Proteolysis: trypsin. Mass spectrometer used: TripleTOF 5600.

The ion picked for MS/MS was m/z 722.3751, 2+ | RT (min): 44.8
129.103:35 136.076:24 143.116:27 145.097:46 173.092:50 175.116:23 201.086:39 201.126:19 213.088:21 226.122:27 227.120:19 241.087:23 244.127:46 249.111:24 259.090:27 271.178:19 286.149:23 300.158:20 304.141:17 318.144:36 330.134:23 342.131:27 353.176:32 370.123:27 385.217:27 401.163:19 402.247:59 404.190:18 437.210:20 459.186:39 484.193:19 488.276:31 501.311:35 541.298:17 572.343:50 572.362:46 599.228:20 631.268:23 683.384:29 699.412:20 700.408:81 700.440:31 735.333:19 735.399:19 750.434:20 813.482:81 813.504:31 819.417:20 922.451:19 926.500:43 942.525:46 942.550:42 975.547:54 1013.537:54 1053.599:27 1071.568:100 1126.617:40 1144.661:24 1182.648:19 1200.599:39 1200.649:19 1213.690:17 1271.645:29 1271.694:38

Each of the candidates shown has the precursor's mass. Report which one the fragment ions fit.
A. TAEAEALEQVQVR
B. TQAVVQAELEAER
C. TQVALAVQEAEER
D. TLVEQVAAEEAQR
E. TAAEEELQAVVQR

The peptide is TAAEEELQAVVQR (E). Matched b and y ions: 7 for A, 1 for B, 1 for C, 1 for D and 13 for E.

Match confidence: 99%
Matched peaks: 145.097: a2, 173.092: b2, 175.116: y1, 226.122: b3-H2O, 244.127: b3, 286.149: y2-NH3, 385.217: y3-NH3, 401.163: int AAEE, 402.247: y3, 484.193: b5-H2O, 501.311: y4, 572.343: y5, 631.268: b6, 683.384: y6-NH3, 700.408: y6, 813.504: y7, 942.525: y8, 1071.568: y9, 1200.599: y10, 1271.645: y11